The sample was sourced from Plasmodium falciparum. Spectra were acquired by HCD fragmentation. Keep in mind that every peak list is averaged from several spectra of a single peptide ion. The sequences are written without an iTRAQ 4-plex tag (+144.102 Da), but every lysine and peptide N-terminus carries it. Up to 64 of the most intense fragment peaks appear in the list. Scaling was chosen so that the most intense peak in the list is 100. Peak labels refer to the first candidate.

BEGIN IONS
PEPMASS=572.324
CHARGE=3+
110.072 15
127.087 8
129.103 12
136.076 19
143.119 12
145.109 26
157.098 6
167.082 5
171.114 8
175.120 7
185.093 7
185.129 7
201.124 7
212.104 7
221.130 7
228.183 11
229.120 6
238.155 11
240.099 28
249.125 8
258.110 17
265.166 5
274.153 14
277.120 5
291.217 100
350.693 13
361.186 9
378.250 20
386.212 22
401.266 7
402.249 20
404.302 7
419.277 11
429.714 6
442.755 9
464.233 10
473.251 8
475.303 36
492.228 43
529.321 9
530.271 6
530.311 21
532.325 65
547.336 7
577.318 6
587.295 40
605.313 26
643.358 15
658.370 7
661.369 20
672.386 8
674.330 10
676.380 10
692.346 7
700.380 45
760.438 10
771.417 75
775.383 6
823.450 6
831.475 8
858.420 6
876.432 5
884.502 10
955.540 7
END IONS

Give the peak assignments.
291.217 y1 +K, 378.250 y2 +S, 475.303 y3 +P, 238.155 y3^2, 532.325 y4 +G, 661.369 y5 +E, 760.438 y6 +V, 831.475 y7 +A, 274.153 b1 +E, 473.251 b4 +AGA, 530.271 b5 +G, 587.295 b6 +G, 700.380 b7 +L, 771.417 b8 +A, 884.502 b9 +I, 955.540 b10 +A, 643.358 y5-18, 672.386 a7, 143.119 int. GL-28, 157.098 int. PS-28, 167.082 int. PS-18, 171.114 int. GL, 185.093 int. PS, 185.129 int. LA, 201.124 int. VE-28, 229.120 int. VE, 145.109 intact tag

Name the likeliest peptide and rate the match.
EAGAGGLAIAVEGPSK
Estimated probability: 0.99

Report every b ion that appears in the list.
b1, b4, b5, b6, b7, b8, b9 and b10.

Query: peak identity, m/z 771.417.
The ion at m/z 771.417 is b8, corresponding to the first 8 residues (EAGAGGLA), charge 1+.

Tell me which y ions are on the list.
y1, y2, y3, y4, y5, y6 and y7.